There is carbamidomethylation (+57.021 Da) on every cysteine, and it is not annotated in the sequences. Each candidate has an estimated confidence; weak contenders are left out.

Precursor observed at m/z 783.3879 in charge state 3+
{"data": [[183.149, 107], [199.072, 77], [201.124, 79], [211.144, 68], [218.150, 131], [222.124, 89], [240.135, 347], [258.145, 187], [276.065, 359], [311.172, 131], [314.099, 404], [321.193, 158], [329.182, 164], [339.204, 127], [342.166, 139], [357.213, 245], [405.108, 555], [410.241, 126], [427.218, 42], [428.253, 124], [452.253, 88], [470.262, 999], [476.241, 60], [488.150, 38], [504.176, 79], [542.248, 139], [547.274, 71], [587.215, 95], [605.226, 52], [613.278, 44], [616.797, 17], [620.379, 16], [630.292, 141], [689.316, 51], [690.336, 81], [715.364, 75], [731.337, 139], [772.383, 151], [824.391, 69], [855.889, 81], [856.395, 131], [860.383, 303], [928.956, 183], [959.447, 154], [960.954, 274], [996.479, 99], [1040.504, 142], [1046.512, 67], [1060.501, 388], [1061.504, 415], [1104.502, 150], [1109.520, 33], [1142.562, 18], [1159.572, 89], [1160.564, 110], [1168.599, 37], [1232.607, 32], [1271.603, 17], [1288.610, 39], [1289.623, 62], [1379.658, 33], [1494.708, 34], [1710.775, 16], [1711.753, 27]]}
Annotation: {"y2-NH3": 201.124, "y2": 218.150, "b2-H2O": 240.135, "b2": 258.145, "y3-H2O": 329.182, "b3-H2O": 339.204, "b3": 357.213, "b4-H2O": 410.241, "int. PLSE": 427.218, "b4": 428.253, "y4": 476.241, "int. PLSED": 542.248, "y5": 547.274, "y12²⁺": 616.797, "b6-H2O": 620.379, "int. PLSEDF": 689.316, "y13²⁺": 690.336, "y7": 715.364, "y8": 772.383, "y16²⁺": 855.889, "y16²⁺ isotope": 856.395, "y18-CH4SO²⁺": 928.956, "y18²⁺": 960.954, "y19²⁺": 996.479, "y11-CH4SO": 1040.504, "y11": 1104.502, "y12-CH4SO": 1168.599, "y12": 1232.607, "y13": 1379.658, "y14": 1494.708, "y16": 1710.775}
Peptide: EKVAPLSEDFKGQM[Oxidation]GPAAEEAK [confident, 99%]
Modified residues: oxidation on M14
Calculated monoisotopic mass: 2347.1366 Da
Neutral mass: 2347.142 Da
Stretches of unproven order: E1-K2, P5-L6, S7-E8, G12-M14, P16-A17, A21-K22

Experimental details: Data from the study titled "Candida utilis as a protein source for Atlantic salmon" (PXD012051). In terms of species, the sample is from Salmo salar. Peptides were generated by digestion with trypsin. Instrument = Q Exactive.